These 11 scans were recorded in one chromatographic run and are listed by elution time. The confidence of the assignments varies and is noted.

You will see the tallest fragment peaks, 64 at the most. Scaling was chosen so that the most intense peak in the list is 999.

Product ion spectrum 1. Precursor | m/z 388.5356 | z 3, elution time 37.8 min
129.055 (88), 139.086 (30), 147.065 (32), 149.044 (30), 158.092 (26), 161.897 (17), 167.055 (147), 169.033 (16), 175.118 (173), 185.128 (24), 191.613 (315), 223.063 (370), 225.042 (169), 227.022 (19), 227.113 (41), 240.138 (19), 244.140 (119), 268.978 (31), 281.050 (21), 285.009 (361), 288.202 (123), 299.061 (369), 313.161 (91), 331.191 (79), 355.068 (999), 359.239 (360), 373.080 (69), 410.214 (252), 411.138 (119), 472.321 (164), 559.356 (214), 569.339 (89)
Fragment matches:
m/z 175.118: y1 +R
m/z 288.202: y2 +L
m/z 359.239: y3 +A
m/z 472.321: y4 +L
m/z 559.356: y5 +S
m/z 244.140: b2 +SR
m/z 411.138: b3 +S(+79.97)
m/z 158.092: y1-NH3
m/z 227.113: b2-NH3
m/z 313.161: b3-H3PO4
m/z 410.214: b4-H3PO4
Proposed sequence: SRS(+79.97)PPSLALR
Confidence in the match: 99%
PTMs: phosphorylation on S3 | Chemical formula: C46H83N16O17P | Calculated mass: 1162.5860 Da | Taxon: Homo sapiens | Measured neutral mass: 1162.585 Da | Cleavage: one end was not made by the enzyme

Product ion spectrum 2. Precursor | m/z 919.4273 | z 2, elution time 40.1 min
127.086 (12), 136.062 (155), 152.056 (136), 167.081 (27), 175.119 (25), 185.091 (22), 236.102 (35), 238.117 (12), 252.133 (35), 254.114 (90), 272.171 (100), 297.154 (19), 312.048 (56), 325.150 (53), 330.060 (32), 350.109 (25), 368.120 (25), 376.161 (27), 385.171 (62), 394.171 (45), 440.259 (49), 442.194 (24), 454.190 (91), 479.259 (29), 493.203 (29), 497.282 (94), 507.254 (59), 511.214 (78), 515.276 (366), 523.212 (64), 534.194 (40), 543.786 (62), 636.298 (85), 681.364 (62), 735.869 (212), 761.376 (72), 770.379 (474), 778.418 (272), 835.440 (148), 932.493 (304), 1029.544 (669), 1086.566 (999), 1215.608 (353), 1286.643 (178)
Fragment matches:
m/z 175.119: y1 +R
m/z 272.171: y2 +P
m/z 440.259: y4 +PA
m/z 497.282: y5 +G
m/z 681.364: y7 +PS
m/z 778.418: y8 +P
m/z 835.440: y9 +G
m/z 932.493: y10 +P
m/z 1029.544: y11 +P
m/z 515.276: y11²⁺
m/z 1086.566: y12 +G
m/z 543.786: y12²⁺
m/z 1215.608: y13 +E
m/z 1286.643: y14 +A
m/z 735.869: y16²⁺ +PS
m/z 368.120: b3 +LSS(+79.97)
m/z 770.379: y17-H3PO4²⁺
m/z 350.109: b3-H2O
m/z 534.194: b5-H2O
m/z 167.081: PS-H2O internal
m/z 185.091: PS internal
m/z 252.133: GPP internal
m/z 385.171: PSAE internal
m/z 442.194: PSAEG internal
m/z 507.254: PPSGPA internal
Proposed sequence: LSS(+79.97)PSAEGPPGPPSGPAPR
Confidence in the match: 95%
PTMs: phosphorylation on S3 | Chemical formula: C76H121N22O29P | Calculated mass: 1836.8407 Da | Taxon: Homo sapiens | Measured neutral mass: 1836.840 Da | Cleavage: one end was not made by the enzyme

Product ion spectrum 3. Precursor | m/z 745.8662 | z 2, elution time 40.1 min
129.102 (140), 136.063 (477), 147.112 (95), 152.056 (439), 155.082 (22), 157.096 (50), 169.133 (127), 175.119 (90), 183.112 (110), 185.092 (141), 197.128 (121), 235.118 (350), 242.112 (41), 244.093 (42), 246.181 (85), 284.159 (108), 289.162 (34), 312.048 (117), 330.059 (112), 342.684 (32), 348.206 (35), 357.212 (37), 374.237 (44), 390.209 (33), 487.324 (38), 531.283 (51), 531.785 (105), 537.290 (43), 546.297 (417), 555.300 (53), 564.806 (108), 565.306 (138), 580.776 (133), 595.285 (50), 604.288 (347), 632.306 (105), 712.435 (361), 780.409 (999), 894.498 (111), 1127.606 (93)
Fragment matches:
m/z 147.112: y1 +K
m/z 246.181: y2 +V
m/z 374.237: y3 +Q
m/z 487.324: y4 +L
m/z 712.435: y6 +PQ
m/z 604.288: y11²⁺
m/z 197.128: b2 +VP
m/z 284.159: b3 +S
m/z 129.102: y1-H2O
m/z 357.212: y3-NH3
m/z 555.300: y11-H3PO4²⁺
m/z 595.285: y11-H2O²⁺
m/z 169.133: a2
m/z 242.112: SPG internal
Proposed sequence: VPSPGSSS(+79.97)PQLQVK
Confidence in the match: 55%
Alternative assignments: VPSPGS(+79.97)SSPQLQVK (confidence 25%); VPSPGSS(+79.97)SPQLQVK (confidence 20%)
Taxon: Homo sapiens | Measured neutral mass: 1489.718 Da

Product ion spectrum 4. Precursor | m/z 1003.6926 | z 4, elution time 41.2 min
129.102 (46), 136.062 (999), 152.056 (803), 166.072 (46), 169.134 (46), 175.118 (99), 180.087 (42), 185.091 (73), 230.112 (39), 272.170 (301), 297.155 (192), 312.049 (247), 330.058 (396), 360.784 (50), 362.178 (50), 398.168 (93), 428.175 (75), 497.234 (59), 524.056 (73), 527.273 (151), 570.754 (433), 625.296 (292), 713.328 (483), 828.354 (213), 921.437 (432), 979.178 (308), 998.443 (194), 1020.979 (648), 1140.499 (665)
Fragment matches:
m/z 175.118: y1 +R
m/z 527.273: y5
m/z 713.328: y7 +GE
m/z 828.354: y8 +D
m/z 1140.499: y11 +PSQ
m/z 570.754: y11²⁺
m/z 1020.979: y20²⁺
m/z 998.443: y27³⁺
m/z 497.234: b6
m/z 625.296: b7 +Q
m/z 921.437: b10 +PAQ
m/z 169.134: a2
m/z 185.091: PS internal
m/z 297.155: QPA internal
m/z 398.168: PGGGE internal
m/z 428.175: PSQD internal
Proposed sequence: VPGGGEQPAQPNGWQYHS(+79.97)PSRPGSTAFPSQDGETGGHR isolated at M+1
Confidence in the match: 75%
Alternative assignments: VPGGGEQPAQPN(+0.98)GWQY(+79.97)HSPSRPGSTAFPSQDGETGGHR (confidence 10%); other (confidence 15%)
Measured neutral mass: 4010.741 Da (M+1 peak)

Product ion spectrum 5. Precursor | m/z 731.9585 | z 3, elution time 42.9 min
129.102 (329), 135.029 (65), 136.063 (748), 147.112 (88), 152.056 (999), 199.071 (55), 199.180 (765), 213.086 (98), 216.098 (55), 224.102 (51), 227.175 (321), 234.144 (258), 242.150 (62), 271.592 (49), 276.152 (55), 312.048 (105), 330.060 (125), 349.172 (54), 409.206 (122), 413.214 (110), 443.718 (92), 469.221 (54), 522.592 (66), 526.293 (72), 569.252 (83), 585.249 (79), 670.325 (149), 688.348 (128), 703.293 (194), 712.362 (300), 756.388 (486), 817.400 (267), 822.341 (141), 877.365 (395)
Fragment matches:
m/z 147.112: y1 +K
m/z 234.144: y2 +S
m/z 349.172: y3 +D
m/z 129.102: y1-H2O
Proposed sequence: N(+0.98)RS(+79.97)HKSSESSMSETESDSK
Confidence in the match: 45%
Alternative assignments: other (confidence 55%)
Measured neutral mass: 2192.854 Da

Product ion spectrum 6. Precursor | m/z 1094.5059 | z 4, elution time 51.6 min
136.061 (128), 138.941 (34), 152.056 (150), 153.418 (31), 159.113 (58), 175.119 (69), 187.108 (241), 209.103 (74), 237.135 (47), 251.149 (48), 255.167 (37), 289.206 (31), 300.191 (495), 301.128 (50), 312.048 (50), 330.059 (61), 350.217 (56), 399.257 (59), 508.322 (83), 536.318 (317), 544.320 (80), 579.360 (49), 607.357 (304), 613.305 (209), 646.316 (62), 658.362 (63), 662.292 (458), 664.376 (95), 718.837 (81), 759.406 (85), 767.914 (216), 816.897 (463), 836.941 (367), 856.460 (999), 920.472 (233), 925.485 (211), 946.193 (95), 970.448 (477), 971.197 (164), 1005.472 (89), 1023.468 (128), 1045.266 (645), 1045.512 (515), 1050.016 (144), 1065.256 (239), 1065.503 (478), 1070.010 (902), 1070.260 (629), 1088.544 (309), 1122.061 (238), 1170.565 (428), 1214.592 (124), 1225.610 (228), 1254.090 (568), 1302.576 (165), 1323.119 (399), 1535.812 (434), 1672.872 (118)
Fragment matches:
m/z 175.119: y1 +R
m/z 544.320: y4 +QQL
m/z 658.362: y5 +N
m/z 759.406: y6 +T
m/z 856.460: y7 +P
m/z 1023.468: y8 +S(+79.97)
m/z 662.292: y10²⁺ +HY
m/z 718.837: y11²⁺ +I
m/z 816.897: y13²⁺ +PV
m/z 187.108: b2 +SV
m/z 300.191: b3 +L
m/z 399.257: b4 +V
m/z 536.318: b5 +H
m/z 607.357: b6 +A
m/z 664.376: b7 +G
m/z 1535.812: b16
m/z 1672.872: b17 +H
m/z 836.941: b17²⁺
m/z 646.316: b19³⁺ +PS(+79.97)
m/z 925.485: y8-H3PO4
m/z 1088.544: y9-H3PO4
m/z 1225.610: y10-H3PO4
m/z 613.305: y10-H3PO4²⁺
m/z 767.914: y13-H3PO4²⁺
m/z 1323.119: b26-H3PO4²⁺
m/z 159.113: a2
m/z 508.322: a5
m/z 579.360: a6
m/z 1070.010: p-H3PO4⁴⁺
m/z 209.103: HA internal
m/z 237.135: VH internal
m/z 251.149: LH internal
m/z 301.128: HY internal
m/z 350.217: LVH internal
m/z 1070.260: p-H3PO4⁴⁺ iso1
Proposed sequence: SVLVHAGSQGQSSALLHPS(+79.97)PTNQQAS(+79.97)PVIHYS(+79.97)PTNQQLR
Confidence in the match: 50%
Alternative assignments: SVLVHAGSQGQSSALLHPS(+79.97)PT(+79.97)NQQASPVIHYS(+79.97)PTNQQLR (confidence 15%); SVLVHAGSQGQSSALLHPSPT(+79.97)NQQAS(+79.97)PVIHYS(+79.97)PTNQQLR (confidence 10%); SVLVHAGS(+79.97)QGQSSALLHPS(+79.97)PTNQQASPVIHYS(+79.97)PTNQQLR (confidence 5%); other (confidence 20%)
Measured neutral mass: 4373.994 Da

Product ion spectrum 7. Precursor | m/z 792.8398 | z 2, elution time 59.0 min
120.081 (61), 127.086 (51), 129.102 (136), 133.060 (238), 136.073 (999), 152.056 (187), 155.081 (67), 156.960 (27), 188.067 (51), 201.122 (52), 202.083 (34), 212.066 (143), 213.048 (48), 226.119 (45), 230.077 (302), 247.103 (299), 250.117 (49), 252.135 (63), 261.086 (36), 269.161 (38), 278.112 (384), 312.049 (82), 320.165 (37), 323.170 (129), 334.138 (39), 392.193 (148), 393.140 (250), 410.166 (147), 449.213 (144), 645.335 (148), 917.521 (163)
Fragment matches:
m/z 133.060: y1 +N
m/z 247.103: y2 +N
m/z 410.166: y3 +Y
m/z 155.081: b2 +GP
m/z 252.135: b3 +P
m/z 230.077: y2-NH3
m/z 393.140: y3-NH3
m/z 449.213: b5-H3PO4
m/z 645.335: b7-H3PO4
m/z 127.086: a2
m/z 226.119: PQ internal
m/z 250.117: YN-CO internal
m/z 278.112: YN internal
m/z 323.170: PPQ internal
m/z 334.138: FEG internal
m/z 120.081: F immonium
m/z 136.073: Y immonium
Proposed sequence: GPPQS(+79.97)PVFEGVYNN
Confidence in the match: 99%
PTMs: phosphorylation on S5 | Chemical formula: C68H98N17O25P | Calculated mass: 1583.6657 Da | Taxon: Homo sapiens | Measured neutral mass: 1583.665 Da | Cleavage: one end was not made by the enzyme

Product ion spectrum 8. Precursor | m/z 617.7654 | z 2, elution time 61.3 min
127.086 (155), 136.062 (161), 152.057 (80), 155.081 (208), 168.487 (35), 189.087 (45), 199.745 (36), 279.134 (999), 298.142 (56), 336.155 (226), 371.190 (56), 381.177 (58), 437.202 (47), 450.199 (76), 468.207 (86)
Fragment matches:
m/z 279.134: y2 +PY
m/z 336.155: y3 +G
m/z 437.202: y4 +T
m/z 189.087: b2 +TS
m/z 371.190: b4-H3PO4
m/z 127.086: GP-CO internal
m/z 155.081: GP internal
Proposed sequence: TSS(+79.97)LDTITGPY
Confidence in the match: 70%
Alternative assignments: TSSLDT(+79.97)ITGPY (confidence 10%); TS(+79.97)SLDTITGPY (confidence 10%)
Taxon: Homo sapiens | Measured neutral mass: 1233.516 Da

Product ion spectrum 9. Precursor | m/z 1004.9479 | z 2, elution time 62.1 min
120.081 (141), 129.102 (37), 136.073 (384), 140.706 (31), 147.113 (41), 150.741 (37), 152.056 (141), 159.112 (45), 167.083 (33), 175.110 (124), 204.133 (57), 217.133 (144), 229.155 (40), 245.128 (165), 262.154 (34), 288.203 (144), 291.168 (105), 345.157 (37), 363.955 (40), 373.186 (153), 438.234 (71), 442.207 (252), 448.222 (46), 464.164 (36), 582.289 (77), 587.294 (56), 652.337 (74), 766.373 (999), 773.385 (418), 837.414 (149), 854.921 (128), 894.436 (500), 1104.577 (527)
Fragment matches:
m/z 147.113: y1 +K
m/z 204.133: y2 +G
m/z 291.168: y3 +S
m/z 438.234: y4 +F
m/z 582.289: y6 +GS
m/z 766.373: y8 +PS
m/z 837.414: y9 +A
m/z 894.436: y10 +G
m/z 1104.577: y12 +PL
m/z 129.102: y1-H2O
m/z 587.294: y13-H3PO4²⁺
m/z 773.385: y16-H3PO4²⁺
m/z 854.921: y17-H3PO4²⁺
m/z 217.133: PF-CO internal
m/z 245.128: PF internal
m/z 373.186: PFQ internal
m/z 120.081: F immonium
m/z 136.073: Y immonium
Proposed sequence: MAYPFQS(+79.97)PLGAPSGSFSGK
Confidence in the match: 99%
PTMs: phosphorylation on S7 | Chemical formula: C88H130N21O29PS | Calculated mass: 2007.8802 Da | Taxon: Homo sapiens | Measured neutral mass: 2007.881 Da | Cleavage: one end was not made by the enzyme

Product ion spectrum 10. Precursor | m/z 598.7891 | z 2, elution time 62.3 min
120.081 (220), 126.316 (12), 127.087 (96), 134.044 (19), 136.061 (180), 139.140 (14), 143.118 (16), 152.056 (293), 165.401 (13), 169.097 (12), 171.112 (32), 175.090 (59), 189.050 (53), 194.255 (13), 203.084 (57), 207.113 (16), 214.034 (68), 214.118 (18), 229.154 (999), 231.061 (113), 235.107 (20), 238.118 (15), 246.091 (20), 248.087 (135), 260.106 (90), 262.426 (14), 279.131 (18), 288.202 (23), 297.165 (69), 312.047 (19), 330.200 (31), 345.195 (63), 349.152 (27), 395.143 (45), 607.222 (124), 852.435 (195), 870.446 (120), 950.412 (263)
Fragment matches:
m/z 229.154: y2 +PL
m/z 330.200: y3 +T
m/z 395.143: b3 +ARS(+79.97)
m/z 607.222: b5 +PD
m/z 297.165: b3-H3PO4
m/z 870.446: b8-H3PO4
m/z 950.412: b8-H2O
m/z 120.081: F immonium
Proposed sequence: ARS(+79.97)PDLFTPL
Confidence in the match: 65%
Alternative assignments: other (confidence 35%)
Measured neutral mass: 1195.564 Da

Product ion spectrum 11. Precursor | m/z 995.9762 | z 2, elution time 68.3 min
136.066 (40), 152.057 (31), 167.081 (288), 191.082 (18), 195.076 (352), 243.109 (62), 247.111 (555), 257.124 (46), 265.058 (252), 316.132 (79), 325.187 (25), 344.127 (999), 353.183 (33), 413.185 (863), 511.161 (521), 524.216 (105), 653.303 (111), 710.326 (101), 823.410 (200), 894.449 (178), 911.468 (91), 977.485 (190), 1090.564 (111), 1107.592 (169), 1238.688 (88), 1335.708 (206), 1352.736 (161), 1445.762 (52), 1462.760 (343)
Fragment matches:
m/z 247.111: y2 +PM
m/z 511.161: y4 +PS(+79.97)
m/z 257.124: b3 +QGA
m/z 911.468: b9
m/z 1238.688: b12 +TLL
m/z 1352.736: b13 +N
m/z 316.132: y3-H3PO4
m/z 413.185: y4-H3PO4
m/z 353.183: b4-NH3
m/z 653.303: b6-NH3
m/z 710.326: b7-NH3
m/z 823.410: b8-NH3
m/z 894.449: b9-NH3
m/z 1107.592: b11-H2O
m/z 1335.708: b13-NH3
m/z 243.109: NQ internal
m/z 265.058: PS(+79.97) internal
Proposed sequence: QGAIYHGLATLLNQPS(+79.97)PM
Confidence in the match: 90%
PTMs: phosphorylation on S16 | Chemical formula: C85H136N23O28PS | Calculated mass: 1989.9383 Da | Taxon: Homo sapiens | Measured neutral mass: 1989.938 Da | Cleavage: one end was not made by the enzyme

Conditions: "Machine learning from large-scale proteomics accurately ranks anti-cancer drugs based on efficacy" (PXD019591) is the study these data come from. Sample from Homo sapiens. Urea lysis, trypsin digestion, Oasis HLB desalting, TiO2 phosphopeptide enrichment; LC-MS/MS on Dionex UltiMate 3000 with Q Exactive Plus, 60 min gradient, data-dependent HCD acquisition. Digested with trypsin. Tandem mass spectra were obtained on Q Exactive Plus.